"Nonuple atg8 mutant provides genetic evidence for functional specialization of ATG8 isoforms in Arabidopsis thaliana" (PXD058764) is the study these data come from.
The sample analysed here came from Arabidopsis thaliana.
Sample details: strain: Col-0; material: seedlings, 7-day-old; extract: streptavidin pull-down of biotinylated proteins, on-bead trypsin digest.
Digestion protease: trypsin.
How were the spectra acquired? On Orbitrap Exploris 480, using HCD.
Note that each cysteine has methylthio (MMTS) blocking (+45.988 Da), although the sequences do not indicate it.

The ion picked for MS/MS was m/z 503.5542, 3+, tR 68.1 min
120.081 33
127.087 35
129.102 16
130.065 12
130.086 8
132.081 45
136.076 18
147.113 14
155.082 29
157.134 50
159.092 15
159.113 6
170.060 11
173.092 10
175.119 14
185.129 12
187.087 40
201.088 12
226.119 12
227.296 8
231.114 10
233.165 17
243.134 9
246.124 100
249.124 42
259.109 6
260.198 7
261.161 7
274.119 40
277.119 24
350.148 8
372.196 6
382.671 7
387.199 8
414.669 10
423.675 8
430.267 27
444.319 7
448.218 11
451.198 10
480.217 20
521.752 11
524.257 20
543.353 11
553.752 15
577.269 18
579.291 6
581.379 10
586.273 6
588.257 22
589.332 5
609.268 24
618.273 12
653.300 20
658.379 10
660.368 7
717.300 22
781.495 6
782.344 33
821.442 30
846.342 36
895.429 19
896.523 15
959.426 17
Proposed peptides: {"SWEFLEEHM[Oxidation]ER": "98%"}
Mods: oxidation on M9 | Theoretical neutral mass: 1507.6402 Da | Matched intensity: 46% | Bond coverage: 8 of 10 | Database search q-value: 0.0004 | From protein: Acetyl-CoA carboxylase 1 (ACC1, Q38970) | Protein positions: 1101-1111 | Organism: Arabidopsis thaliana | Neutral mass: 1507.641 Da | Peptide ends: one end was not made by the enzyme
Identified fragments:
120.081 33 immonium F
127.087 35 ?
129.102 16 ?
130.065 12 ?
130.086 8 ?
132.081 45 ?
136.076 18 ?
147.113 14 ?
155.082 29 ?
157.134 50 ?
159.092 15 immonium W
159.113 6 ?
170.060 11 ?
173.092 10 ?
175.119 14 y1
185.129 12 ?
187.087 40 ?
201.088 12 ?
226.119 12 ?
227.296 8 ?
231.114 10 ?
233.165 17 ?
243.134 9 ?
246.124 100 a2
249.124 42 ?
259.109 6 ?
260.198 7 ?
261.161 7 ?
274.119 40 b2
277.119 24 ?
350.148 8 y5-H2O++
372.196 6 ?
382.671 7 ?
387.199 8 y3-CH4SO
414.669 10 y6-H2O++
423.675 8 y6++
430.267 27 ?
444.319 7 ?
448.218 11 y7-CH4SO++
451.198 10 y3
480.217 20 y7++
521.752 11 y8-CH4SO++
524.257 20 y4-CH4SO
543.353 11 ?
553.752 15 y8++
577.269 18 ?
579.291 6 ?
581.379 10 ?
586.273 6 y9-CH4SO++
588.257 22 y4
589.332 5 ?
609.268 24 y9-H2O++
618.273 12 y9++
653.300 20 y5-CH4SO
658.379 10 ?
660.368 7 ?
717.300 22 y5
781.495 6 ?
782.344 33 y6-CH4SO
821.442 30 ?
846.342 36 y6
895.429 19 y7-CH4SO
896.523 15 ?
959.426 17 y7